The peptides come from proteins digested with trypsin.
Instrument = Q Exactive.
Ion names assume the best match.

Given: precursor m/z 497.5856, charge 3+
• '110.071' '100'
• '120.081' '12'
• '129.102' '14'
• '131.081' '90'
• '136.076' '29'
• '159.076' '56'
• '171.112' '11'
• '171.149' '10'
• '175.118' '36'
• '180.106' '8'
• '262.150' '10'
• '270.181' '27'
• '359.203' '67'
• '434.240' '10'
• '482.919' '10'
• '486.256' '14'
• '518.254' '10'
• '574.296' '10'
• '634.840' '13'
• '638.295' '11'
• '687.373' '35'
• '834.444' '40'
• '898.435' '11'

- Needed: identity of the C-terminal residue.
  R = arginine.

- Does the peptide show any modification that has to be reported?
  Yes, oxidation on M10.

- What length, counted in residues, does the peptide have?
  Length: 14 residues.

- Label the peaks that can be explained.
  110.071 imm(H), 131.081 a_2, 159.076 b_2, 834.444 y_8-CH4SO, 175.118 y_1, 687.373 y_7-CH4SO, 486.256 y_9-CH4SO++, 120.081 imm(F), 898.435 y_8, 171.112 LG internal, 638.295 y_6, 518.254 y_9++, 574.296 y_6-CH4SO, 262.150 y_2

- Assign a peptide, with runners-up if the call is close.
  SASPIHFLGM(+15.99)TASR
Chance of being right: 0.99
Not ruled out: n/a

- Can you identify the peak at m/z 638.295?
  What appears at m/z 638.295 is y_6, namely the last 6 residues (GMTASR), charge 1+.